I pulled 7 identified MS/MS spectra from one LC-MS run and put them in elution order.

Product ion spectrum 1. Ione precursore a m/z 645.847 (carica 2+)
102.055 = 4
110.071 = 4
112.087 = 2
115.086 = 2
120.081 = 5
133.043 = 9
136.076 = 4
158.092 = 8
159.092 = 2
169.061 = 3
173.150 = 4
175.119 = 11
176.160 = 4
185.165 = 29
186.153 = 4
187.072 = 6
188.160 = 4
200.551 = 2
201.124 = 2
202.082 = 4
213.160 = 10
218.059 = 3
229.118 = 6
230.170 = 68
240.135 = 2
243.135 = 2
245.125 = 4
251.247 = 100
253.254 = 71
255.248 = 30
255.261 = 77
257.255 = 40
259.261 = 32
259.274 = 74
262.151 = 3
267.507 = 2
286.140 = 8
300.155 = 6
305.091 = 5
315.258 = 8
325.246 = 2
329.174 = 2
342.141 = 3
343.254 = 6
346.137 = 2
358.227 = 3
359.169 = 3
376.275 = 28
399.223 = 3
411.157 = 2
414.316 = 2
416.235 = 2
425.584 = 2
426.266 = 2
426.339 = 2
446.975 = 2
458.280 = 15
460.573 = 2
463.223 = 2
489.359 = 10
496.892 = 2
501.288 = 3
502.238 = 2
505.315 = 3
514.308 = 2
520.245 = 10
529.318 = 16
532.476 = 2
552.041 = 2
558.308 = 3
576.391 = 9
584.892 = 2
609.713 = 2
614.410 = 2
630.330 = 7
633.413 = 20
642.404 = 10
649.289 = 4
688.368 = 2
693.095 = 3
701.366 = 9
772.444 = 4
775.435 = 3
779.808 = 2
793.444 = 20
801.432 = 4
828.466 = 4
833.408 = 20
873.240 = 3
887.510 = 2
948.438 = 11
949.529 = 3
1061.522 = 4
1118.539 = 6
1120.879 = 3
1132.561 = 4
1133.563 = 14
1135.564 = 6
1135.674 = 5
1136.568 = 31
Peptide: (+229.16)-IDALEGSNSR - 90%
Fragment matches: 175.119 y1; 262.151 y2; 463.223 y4; 520.245 y5; 649.289 y6; 833.408 y8; 948.438 y9; 343.254 b1; 458.280 b2; 529.318 b3; 642.404 b4; 828.466 b6; 158.092 y1-NH3; 245.125 y2-NH3; 359.169 y3-NH3; 502.238 y5-H2O; 315.258 a1; 614.410 a4; 102.055 imm. E; 112.087 imm. R-NH3; 230.170 whole tag

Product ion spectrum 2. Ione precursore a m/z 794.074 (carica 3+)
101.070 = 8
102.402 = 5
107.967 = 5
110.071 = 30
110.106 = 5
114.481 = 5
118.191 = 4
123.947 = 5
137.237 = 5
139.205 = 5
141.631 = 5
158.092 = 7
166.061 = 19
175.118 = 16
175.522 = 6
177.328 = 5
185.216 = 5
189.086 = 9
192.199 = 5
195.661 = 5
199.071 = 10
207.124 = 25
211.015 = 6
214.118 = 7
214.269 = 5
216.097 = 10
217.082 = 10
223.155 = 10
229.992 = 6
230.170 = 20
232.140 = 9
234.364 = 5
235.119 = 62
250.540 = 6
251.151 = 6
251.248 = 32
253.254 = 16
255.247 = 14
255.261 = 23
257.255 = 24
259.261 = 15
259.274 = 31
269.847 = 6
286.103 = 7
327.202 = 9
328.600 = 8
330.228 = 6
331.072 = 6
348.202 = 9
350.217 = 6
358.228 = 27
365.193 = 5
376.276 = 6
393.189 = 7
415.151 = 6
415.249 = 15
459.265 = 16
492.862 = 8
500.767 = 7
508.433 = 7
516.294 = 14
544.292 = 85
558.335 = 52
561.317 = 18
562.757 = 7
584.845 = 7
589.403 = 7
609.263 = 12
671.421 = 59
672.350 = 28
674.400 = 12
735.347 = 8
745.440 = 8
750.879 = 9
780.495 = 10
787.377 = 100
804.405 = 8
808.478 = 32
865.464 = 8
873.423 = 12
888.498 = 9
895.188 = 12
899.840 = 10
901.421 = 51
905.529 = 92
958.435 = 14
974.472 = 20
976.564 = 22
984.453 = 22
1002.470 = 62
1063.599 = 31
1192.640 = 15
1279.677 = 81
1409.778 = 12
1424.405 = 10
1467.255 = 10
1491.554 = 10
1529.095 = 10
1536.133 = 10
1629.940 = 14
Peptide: (+229.16)-QGEQDNTVSESAPHIVNIGR - 99%
Fragment matches: 175.118 y1; 232.140 y2; 459.265 y4; 558.335 y5; 671.421 y6; 808.478 y7; 905.529 y8; 976.564 y9; 1063.599 y10; 1192.640 y11; 1279.677 y12; 358.228 b1; 415.249 b2; 544.292 b3; 672.350 b4; 787.377 b5; 901.421 b6; 1002.470 b7; 158.092 y1-NH3; 888.498 y8-NH3; 974.472 y18-H2O^2+; 984.453 b7-H2O; 516.294 a3; 873.423 a6; 189.086 int. SE-CO; 199.071 int. SE-H2O; 207.124 int. PH-CO; 214.118 int. VN; 216.097 int. NT; 217.082 int. SE; 223.155 int. HI-CO; 235.119 int. PH; 251.151 int. HI; 327.202 int. IVN; 348.202 int. PHI; 350.217 int. HIV; 393.189 int. SAPH; 561.317 int. PHIVN; 674.400 int. PHIVNI; 101.070 imm. Q; 110.071 imm. H; 230.170 whole tag

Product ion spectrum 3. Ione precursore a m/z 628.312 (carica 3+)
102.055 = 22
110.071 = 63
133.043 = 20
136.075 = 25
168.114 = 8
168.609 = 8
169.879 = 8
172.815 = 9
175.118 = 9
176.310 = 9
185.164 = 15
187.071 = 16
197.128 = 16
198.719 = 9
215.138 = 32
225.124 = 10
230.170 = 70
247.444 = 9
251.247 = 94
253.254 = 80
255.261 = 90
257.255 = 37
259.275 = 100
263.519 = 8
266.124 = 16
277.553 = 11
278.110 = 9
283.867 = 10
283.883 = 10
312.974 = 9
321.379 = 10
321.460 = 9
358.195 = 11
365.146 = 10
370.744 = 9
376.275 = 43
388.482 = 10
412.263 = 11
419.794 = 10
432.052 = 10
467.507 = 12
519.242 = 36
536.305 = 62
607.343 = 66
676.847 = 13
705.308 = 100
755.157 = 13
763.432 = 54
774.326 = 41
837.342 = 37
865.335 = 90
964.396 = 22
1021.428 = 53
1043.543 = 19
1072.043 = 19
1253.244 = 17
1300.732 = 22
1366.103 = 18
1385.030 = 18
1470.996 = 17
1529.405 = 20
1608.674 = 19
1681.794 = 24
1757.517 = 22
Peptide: (+229.16)-C(+57.02)EADC(+57.02)VGVGVAC(+57.02)K(+229.16) - 99%
Fragment matches: 376.275 y1; 536.305 y2; 607.343 y3; 763.432 y5; 519.242 b2; 705.308 b4; 865.335 b5; 1021.428 b7; 837.342 a5; 102.055 imm. E; 133.043 imm. C(cam); 230.170 whole tag

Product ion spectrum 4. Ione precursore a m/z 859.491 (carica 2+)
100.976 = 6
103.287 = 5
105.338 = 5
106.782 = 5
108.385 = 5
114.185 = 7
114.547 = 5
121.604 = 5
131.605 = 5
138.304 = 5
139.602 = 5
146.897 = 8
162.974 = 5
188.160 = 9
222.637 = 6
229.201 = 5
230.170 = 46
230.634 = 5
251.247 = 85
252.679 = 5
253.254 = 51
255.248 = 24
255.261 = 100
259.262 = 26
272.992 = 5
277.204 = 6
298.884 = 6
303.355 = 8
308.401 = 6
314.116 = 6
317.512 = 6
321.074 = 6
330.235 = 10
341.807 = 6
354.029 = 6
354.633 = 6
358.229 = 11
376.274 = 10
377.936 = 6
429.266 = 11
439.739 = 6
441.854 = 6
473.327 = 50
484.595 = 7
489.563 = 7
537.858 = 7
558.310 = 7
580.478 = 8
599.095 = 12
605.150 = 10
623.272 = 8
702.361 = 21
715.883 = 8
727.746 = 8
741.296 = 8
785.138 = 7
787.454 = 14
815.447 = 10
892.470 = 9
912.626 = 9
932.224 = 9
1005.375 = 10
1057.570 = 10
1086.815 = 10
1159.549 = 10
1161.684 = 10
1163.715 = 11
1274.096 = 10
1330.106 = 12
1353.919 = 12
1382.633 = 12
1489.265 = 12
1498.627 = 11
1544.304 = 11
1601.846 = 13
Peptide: (+229.16)-QAESGILESTPK(+229.16) - 99%
Fragment matches: 376.274 y1; 473.327 y2; 358.229 b1; 429.266 b2; 558.310 b3; 702.361 b5; 815.447 b6; 1057.570 b8; 330.235 a1; 787.454 a6; 230.170 whole tag

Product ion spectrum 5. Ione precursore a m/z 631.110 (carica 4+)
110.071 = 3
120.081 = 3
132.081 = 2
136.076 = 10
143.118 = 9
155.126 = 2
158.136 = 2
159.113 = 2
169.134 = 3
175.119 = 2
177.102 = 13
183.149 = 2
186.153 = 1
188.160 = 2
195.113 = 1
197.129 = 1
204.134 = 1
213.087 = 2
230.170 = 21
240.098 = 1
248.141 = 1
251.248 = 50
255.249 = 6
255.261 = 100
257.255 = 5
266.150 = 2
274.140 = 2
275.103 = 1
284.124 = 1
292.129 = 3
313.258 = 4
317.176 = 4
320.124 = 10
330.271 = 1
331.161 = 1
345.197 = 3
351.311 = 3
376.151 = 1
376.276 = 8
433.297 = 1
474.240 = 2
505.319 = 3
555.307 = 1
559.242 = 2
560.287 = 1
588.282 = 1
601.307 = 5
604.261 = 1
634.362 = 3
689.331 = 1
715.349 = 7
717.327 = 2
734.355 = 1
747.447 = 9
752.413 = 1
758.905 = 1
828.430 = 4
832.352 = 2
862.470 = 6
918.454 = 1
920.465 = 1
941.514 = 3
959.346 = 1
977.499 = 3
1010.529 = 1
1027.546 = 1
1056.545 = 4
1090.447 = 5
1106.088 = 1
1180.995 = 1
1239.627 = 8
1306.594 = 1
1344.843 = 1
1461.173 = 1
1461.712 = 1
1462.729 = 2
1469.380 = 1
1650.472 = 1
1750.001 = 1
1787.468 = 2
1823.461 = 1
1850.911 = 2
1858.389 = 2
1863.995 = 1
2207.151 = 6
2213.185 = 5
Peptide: (+229.16)-DENEK(+229.16)LK(+229.16)DDLEEK(+229.16) - 90%
Fragment matches: 376.276 y1; 505.319 y2; 634.362 y3; 747.447 y4; 862.470 y5; 977.499 y6; 345.197 b1; 474.240 b2; 588.282 b3; 717.327 b4; 560.287 a3; 689.331 a4; 230.170 whole tag

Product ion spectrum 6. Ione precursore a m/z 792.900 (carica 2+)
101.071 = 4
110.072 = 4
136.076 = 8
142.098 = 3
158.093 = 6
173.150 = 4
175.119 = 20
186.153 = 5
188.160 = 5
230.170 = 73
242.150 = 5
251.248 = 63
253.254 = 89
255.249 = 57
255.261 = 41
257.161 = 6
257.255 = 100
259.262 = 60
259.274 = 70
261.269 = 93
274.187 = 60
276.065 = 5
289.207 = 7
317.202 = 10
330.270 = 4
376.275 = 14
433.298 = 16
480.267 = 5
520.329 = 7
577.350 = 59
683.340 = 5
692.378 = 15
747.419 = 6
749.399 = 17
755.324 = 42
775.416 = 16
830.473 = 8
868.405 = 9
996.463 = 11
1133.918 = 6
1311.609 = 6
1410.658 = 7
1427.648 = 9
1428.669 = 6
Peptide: (+229.16)-SYC(+57.02)DLQISDVR - 99%
Fragment matches: 175.119 y1; 274.187 y2; 830.473 y7; 317.202 b1; 480.267 b2; 755.324 b4; 868.405 b5; 996.463 b6; 1311.609 b9; 158.093 y1-NH3; 257.161 y2-NH3; 289.207 a1; 101.071 imm. Q; 136.076 imm. Y; 230.170 whole tag

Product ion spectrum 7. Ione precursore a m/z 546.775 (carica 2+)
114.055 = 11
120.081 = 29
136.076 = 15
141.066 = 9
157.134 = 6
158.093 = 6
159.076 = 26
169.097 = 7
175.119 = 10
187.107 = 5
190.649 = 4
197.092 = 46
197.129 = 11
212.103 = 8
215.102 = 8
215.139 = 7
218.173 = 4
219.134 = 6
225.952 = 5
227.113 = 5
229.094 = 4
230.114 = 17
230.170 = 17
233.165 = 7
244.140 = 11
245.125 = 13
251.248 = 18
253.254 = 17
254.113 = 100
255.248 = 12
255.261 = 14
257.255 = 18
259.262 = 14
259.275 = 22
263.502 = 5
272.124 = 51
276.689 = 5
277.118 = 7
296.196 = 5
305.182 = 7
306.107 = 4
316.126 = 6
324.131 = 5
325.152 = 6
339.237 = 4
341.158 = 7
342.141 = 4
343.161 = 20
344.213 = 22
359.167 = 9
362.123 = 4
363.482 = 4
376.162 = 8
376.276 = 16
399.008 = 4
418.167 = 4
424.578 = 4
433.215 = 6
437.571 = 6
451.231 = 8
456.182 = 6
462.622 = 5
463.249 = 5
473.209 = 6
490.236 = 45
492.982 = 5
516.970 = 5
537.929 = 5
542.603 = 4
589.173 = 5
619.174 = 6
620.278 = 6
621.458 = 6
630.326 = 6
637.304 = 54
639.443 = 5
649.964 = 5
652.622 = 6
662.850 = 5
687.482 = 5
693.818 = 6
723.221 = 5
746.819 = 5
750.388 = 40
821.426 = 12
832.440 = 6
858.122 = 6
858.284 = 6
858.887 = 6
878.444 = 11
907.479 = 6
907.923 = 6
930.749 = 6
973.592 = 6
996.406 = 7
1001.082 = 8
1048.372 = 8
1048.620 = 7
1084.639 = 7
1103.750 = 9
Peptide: (+42.01)-ATGALFGGNSR - 99%
Fragment matches: 175.119 y1; 433.215 y4; 490.236 y5; 637.304 y6; 750.388 y7; 821.426 y8; 878.444 y9; 114.055 b1; 215.102 b2; 272.124 b3; 343.161 b4; 158.093 y1-NH3; 244.140 y2-H2O; 245.125 y2-NH3; 359.167 y3-NH3; 473.209 y5-NH3; 620.278 y6-NH3; 197.092 b2-H2O; 254.113 b3-H2O; 325.152 b4-H2O; 187.107 a2; 141.066 int. TG-H2O; 159.076 int. TG; 212.103 int. TGA-H2O; 229.094 int. GGN; 230.114 int. TGA; 316.126 int. GGNS; 376.162 int. FGGN; 120.081 imm. F

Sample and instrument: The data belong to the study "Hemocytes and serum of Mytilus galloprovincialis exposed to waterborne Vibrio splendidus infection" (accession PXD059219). Taxon: Mytilus galloprovincialis. Mediterranean mussels were challenged with waterborne Vibrio splendidus for 24 hours and hemolymph proteomes were compared with unchallenged controls. Hemocytes and serum were analysed separately, each as a TMT 10-plex of 5 control and 5 infected pools, fractionated into 8 high-pH fractions. Conditions of this sample: run type: fraction series; material: hemocytes; tmt mix: 5 control and 5 Vibrio splendidus infected pools; fraction: high pH fraction 3. Protein digestion was performed with trypsin. Note that the instrument was LTQ Orbitrap Elite.